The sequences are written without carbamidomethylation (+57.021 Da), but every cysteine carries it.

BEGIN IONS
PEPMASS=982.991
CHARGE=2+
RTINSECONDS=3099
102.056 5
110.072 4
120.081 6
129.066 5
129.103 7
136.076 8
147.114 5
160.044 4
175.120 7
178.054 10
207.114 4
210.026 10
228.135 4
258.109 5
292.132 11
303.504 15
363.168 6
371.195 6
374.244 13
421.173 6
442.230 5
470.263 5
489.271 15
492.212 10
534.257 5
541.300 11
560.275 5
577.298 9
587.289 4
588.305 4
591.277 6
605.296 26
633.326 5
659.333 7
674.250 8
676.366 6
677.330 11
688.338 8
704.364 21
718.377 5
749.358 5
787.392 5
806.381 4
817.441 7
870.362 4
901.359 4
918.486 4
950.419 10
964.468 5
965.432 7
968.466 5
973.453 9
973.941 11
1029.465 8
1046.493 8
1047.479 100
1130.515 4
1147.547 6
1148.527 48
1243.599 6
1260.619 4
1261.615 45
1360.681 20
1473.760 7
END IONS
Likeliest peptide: AYGAELVLTPGSEGMN[+0.9840]GAVK (confidence 99%)
Molecular formula: C85H137N21O30S | Calculated monoisotopic mass: 1963.9561 Da | Matched intensity: 69% | Cleavages seen: 13 of 19
Interpreted peaks:
147.114  y(1)
374.244  y(4)
489.271  y(5)
677.330  y(7)
806.381  y(8)
950.419  y(10)
1047.479  y(11)
1148.527  y(12)
1261.615  y(13)
1360.681  y(14)
1473.760  y(15)
292.132  b(3)
363.168  b(4)
492.212  b(5)
605.296  b(6)
704.364  b(7)
817.441  b(8)
918.486  b(9)
129.103  y(1)-H2O
1029.465  y(11)-H2O
1130.515  y(12)-H2O
1243.599  y(13)-H2O
587.289  b(6)-H2O
207.114  a(2)
577.298  a(6)
676.366  a(7)
129.066  int. GA
228.135  int. GAV
258.109  int. GAE
371.195  int. GAEL
421.173  int. YGAE
102.056  immonium E
136.076  immonium Y

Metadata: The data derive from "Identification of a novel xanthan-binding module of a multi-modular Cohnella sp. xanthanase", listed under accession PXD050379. The sample was taken from Cohnella sp. Recorded for this sample: strain: 56 VKM B-36720; genome: JAZDQE000000000; material: culture supernatant (secretome); extract: in-gel tryptic digest. The proteins had been digested by trypsin. Spectra were acquired by HCD fragmentation; the instrument was Q Exactive HF.